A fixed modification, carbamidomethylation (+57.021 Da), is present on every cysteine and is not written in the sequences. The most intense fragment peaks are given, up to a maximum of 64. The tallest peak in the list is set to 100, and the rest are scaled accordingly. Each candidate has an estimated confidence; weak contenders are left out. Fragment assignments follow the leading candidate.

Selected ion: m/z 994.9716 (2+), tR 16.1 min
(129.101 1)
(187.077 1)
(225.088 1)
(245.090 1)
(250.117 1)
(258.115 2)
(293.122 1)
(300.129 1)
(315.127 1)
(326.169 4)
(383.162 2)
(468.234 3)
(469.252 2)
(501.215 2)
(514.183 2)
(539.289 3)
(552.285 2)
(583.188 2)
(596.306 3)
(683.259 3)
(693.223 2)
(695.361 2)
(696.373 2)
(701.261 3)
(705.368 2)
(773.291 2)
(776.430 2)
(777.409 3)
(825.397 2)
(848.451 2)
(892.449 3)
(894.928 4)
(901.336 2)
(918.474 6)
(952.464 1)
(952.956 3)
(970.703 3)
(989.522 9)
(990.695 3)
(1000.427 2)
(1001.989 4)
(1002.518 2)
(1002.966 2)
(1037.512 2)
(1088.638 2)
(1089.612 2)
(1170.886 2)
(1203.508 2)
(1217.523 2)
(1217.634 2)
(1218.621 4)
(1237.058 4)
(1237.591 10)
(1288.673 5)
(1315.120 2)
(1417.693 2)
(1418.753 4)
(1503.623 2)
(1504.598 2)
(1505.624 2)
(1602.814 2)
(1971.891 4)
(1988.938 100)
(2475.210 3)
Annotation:
  705.37 y6
  918.47 y9
  989.52 y10
  1217.63 y12
  1288.67 y13
  1417.69 y14
  1602.81 y16
  701.26 b7
  901.34 b9
  1000.43 b10
  129.10 y1-H2O
  683.26 b7-H2O
Assignment: DAAEGQEAEVAAAATEEAKK (highly likely)
Chemical formula: C81H133N23O35
Precursor error: -2.4 ppm
Residues the ladder does not order: D1-E4, G5-Q6, T15-K20

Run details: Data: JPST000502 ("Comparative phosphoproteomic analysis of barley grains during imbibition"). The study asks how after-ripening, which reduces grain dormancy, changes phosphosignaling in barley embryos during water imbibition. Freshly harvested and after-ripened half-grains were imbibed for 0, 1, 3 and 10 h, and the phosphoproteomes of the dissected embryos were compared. Proteins were subjected to digestion with trypsin. The peptides were measured on TripleTOF 5600.